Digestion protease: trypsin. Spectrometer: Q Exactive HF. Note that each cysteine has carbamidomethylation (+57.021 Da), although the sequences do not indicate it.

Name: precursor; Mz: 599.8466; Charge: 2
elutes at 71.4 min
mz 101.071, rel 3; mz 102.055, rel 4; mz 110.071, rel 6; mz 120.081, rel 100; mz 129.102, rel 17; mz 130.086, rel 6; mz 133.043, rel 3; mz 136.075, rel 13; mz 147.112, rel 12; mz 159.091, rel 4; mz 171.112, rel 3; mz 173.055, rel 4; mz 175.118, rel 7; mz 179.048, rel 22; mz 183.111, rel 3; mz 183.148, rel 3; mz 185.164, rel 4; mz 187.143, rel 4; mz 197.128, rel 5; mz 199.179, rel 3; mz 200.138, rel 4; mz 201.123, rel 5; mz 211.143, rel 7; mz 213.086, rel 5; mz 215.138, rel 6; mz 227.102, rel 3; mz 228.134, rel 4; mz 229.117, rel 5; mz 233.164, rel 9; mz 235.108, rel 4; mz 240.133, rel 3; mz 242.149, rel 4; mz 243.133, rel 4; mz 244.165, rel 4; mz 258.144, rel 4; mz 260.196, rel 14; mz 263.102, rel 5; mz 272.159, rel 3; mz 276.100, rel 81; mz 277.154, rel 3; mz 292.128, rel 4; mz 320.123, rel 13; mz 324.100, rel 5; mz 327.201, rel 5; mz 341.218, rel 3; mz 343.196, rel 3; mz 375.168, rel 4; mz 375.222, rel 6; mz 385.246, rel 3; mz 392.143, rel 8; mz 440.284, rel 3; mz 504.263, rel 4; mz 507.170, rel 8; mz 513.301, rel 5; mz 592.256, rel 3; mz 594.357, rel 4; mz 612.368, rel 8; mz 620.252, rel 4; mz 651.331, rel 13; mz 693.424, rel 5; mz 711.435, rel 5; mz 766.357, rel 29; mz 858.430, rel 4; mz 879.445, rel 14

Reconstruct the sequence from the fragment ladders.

The precursor has m/z 599.8466 and charge 2+, which gives a neutral mass of 1197.679 Da.

y series | from C-terminus | start H2O + H+ (19.018):
y1 179.048: +160.030 = C(+57.02)
y2 276.100: +97.052 = P
y3 375.168: +99.068 = V
How far from the last y ion to MH+? 823.52 = an unread stretch

b-ion ladder, read starting at the N-terminus, from a single proton (1.007):
b2 171.112: +170.105 = a gap that could be A + V, or G + L/I
b3 272.159: +101.047 = T
b4 385.246: +113.087 = L/I
b5 513.301: +128.055 = Q
b6 612.368: +99.067 = V
b7 711.435: +99.067 = V

Joining the ladders at b 711.435 and y 375.168: 113.09 = L/I

So far the sequence reads {170.105}TLQVVLVPC, with masses in place of the unread parts. Leu and Ile weigh the same, so both are written L.

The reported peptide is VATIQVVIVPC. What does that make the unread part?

170.105 = VA (calculated 170.106)
Its calculated mass is 1197.679 Da, and the precursor gives 1197.679.

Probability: 99%
Fragment annotation: Q immonium 101.071 | C(cam) immonium 133.043 | b2 171.112 | y1 179.048 | a3 244.165 | b3 272.159 | y2 276.100 | internal QVV 327.201 | internal IQV 341.218 | internal TIQ 343.196 | y3 375.168 | b4 385.246 | internal IQVV 440.284 | b5 513.301 | b6-H2O 594.357 | b6 612.368 | b7-H2O 693.424 | b7 711.435